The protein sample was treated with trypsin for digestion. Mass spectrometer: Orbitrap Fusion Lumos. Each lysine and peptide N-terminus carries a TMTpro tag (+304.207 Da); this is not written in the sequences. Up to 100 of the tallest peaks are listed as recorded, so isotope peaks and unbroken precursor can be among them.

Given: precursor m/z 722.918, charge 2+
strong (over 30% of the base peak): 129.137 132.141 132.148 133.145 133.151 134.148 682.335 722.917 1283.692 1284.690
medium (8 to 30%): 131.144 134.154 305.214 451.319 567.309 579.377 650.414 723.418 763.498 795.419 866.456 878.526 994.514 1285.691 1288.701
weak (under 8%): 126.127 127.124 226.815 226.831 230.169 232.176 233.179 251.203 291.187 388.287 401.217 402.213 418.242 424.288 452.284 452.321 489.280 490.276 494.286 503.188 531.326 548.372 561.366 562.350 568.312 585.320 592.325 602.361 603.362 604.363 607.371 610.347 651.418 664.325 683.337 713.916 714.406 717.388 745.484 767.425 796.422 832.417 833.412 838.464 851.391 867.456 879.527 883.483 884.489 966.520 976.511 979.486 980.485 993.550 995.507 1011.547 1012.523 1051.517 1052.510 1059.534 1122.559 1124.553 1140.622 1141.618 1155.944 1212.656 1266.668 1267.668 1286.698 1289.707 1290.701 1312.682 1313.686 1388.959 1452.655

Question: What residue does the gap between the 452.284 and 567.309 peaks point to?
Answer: The gap is 115.025, which matches aspartate (D), residue mass 115.027.

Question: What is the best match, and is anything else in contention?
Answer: FDDIAQK
Estimated probability: 0.99
Other possibilities: none in contention

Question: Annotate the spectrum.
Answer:
126.13: tag reporter
127.12: tag reporter
129.14: tag reporter
131.14: tag reporter
132.14: tag reporter
132.15: tag reporter
133.15: tag reporter
133.15: tag reporter
134.15: tag reporter
134.15: tag reporter
305.21: intact tag
424.29: a1
451.32: y1
452.28: b1
452.32: y1 M+1
561.37: y2-H2O
562.35: y2-NH3
567.31: b2
568.31: b2 M+1
579.38: y2
650.41: y3
651.42: y3 M+1
664.33: b3-H2O
682.34: b3
683.34: b3 M+1
713.92: precursor-H2O 2+
714.41: precursor-NH3 2+
722.92: precursor 2+
723.42: precursor 2+ M+1
745.48: y4-H2O
763.50: y4
767.43: a4
795.42: b4
796.42: b4 M+1
838.46: a5
866.46: b5
867.46: b5 M+1
878.53: y5
879.53: y5 M+1
966.52: a6
976.51: b6-H2O
993.55: y6
994.51: b6

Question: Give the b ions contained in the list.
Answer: b1, b2, b3, b4, b5 and b6.

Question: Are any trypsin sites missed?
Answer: No.